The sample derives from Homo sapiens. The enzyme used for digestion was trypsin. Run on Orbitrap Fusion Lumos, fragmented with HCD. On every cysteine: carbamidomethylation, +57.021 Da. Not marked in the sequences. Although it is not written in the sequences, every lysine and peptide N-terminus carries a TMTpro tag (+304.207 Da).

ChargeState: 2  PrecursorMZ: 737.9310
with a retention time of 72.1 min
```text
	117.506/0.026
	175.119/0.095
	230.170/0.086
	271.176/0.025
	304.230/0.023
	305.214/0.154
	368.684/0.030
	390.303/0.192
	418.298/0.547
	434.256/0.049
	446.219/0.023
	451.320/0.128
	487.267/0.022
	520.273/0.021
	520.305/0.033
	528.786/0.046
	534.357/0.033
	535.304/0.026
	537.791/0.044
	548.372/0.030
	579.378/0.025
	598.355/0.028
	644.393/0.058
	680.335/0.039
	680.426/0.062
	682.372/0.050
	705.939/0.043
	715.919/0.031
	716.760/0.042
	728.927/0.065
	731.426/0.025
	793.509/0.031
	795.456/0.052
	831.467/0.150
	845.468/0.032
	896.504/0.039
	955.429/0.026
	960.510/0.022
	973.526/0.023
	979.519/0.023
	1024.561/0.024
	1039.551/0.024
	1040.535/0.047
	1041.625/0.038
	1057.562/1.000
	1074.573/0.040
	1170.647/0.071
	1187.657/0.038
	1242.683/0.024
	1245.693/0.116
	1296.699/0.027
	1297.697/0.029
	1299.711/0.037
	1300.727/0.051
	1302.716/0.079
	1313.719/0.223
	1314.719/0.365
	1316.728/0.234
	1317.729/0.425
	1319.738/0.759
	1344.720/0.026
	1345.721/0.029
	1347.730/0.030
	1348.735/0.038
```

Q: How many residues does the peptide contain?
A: Number of residues: 10.

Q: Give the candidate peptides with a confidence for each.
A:
- LPESNQTLLR [almost certain]

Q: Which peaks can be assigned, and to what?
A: 175.119 (y1) | 831.467 (y7) | 960.510 (y8) | 1057.562 (y9) | 418.298 (b1) | 644.393 (b3) | 731.426 (b4) | 845.468 (b5) | 973.526 (b6) | 1074.573 (b7) | 1187.657 (b8) | 271.176 (y2-NH3) | 1039.551 (y9-H2O) | 1040.535 (y9-NH3) | 390.303 (a1) | 728.927 (p-H2O++) | 305.214 (tag ion)

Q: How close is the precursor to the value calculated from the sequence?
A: Error -0.1 ppm vs. calculated m/z 737.9311.

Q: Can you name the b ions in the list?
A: b1, b3, b4, b5, b6, b7 and b8.